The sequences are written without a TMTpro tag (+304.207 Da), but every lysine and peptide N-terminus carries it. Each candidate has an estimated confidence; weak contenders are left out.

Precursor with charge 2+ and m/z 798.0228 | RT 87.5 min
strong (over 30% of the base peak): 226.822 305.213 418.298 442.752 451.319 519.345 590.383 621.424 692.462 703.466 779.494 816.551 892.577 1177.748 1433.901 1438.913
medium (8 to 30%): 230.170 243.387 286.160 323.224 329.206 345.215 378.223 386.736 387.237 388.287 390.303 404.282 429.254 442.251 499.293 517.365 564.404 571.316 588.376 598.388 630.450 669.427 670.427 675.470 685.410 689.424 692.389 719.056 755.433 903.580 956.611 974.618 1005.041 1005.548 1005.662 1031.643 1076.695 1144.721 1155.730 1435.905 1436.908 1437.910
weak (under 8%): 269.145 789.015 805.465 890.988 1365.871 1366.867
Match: LTAILSAGLK (prob. 0.99)
Elemental formula: C61[13C]14H133N13[15N]4O19; Theoretical neutral mass: 1594.0315 Da; Matched intensity: 53%; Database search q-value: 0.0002; Taxon: Bdellovibrio bacteriovorus; Order not shown by the fragments: none
Fragment assignments:
mz,ion
451.319,y1
590.383,b3
418.298,b1
703.466,b4
779.494,y5
816.551,b5
621.424,y3
892.577,y6
519.345,b2
1177.748,y9
305.213,tag ion
692.462,y4
903.580,b6
390.303,a1
956.611,b7-H2O
1005.662,y7
1031.643,b8
1076.695,y8
1144.721,b9
564.404,y2
974.618,b7
675.470,a4
789.015,p-H2O 2+

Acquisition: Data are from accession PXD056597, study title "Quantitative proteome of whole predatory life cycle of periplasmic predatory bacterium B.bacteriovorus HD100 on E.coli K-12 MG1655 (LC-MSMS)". The sample comes from Bdellovibrio bacteriovorus HD100. Recorded for this sample: strain: HD100 and K-12 MG1655; material: cell pellet; genotype: wild type; medium: Ca/HEPES buffer. The sample was digested using trypsin. For these measurements the instrument was Orbitrap Fusion Lumos.